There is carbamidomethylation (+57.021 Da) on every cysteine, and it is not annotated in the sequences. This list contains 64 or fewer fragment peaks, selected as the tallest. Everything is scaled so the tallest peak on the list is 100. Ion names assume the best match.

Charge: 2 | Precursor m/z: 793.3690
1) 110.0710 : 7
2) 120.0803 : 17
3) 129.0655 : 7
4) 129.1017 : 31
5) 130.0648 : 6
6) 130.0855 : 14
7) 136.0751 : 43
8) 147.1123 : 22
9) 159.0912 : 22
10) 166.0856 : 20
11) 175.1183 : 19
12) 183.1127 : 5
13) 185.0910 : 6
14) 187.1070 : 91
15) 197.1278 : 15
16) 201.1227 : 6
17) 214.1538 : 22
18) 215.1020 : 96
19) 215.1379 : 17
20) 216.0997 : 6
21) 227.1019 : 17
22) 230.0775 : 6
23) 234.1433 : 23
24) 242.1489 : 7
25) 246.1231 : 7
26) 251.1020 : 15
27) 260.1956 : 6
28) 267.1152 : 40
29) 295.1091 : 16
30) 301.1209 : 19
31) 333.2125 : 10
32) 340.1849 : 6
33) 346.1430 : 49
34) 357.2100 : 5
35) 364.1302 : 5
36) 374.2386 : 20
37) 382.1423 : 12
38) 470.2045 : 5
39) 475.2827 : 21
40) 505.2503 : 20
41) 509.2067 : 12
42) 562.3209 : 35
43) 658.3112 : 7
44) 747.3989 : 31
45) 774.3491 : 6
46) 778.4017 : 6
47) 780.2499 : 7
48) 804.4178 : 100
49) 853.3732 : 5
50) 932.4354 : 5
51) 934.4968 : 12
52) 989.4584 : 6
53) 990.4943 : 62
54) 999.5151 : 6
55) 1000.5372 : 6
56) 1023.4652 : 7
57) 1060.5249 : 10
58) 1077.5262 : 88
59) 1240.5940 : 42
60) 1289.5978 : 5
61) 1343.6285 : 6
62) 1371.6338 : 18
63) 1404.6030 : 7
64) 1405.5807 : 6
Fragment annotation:
  147.1123 y1 +K
  260.1956 y2 +I
  374.2386 y3 +N
  475.2827 y4 +T
  562.3209 y5 +S
  747.3989 y7 +GQ
  804.4178 y8 +G
  990.4943 y9 +W
  1077.5262 y10 +S
  1240.5940 y11 +Y
  1371.6338 y12 +M
  215.1020 b2 +DV
  346.1430 b3 +M
  509.2067 b4 +Y
  129.1017 y1-H2O
  130.0855 y1-NH3
  357.2100 y3-NH3
  187.1070 a2
  251.1020 int. YS
  267.1152 int. MY-CO
  295.1091 int. MY
  364.1302 int. MYS-H2O
  382.1423 int. MYS
  136.0751 imm Y
  159.0912 imm W
Rank 1: DVMYSWGGQSTNIK
Probability correct: 99%
Other contenders: none in contention
Modifications: none
Formula: C69H104N18O23S
Monoisotopic mass: 1584.7242 Da
Precursor mass error: -0.5 ppm
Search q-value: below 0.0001
Source protein: NCAM (MEDL_9544, A0A8S3QLI7)
Location: 409-422
Organism: Mytilus edulis
Precursor neutral mass: 1584.723 Da
Order not shown by the fragments: D1-V2, G8-Q9

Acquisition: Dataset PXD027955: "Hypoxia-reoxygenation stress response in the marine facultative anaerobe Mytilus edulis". Species: Mytilus edulis. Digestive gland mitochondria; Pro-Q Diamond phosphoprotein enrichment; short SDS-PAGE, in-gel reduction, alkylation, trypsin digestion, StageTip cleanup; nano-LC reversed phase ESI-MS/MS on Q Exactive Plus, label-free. Sample details: material: digestive gland mitochondria; extract: phosphoprotein enrichment; treatment: normoxic control. The peptides come from proteins digested with trypsin.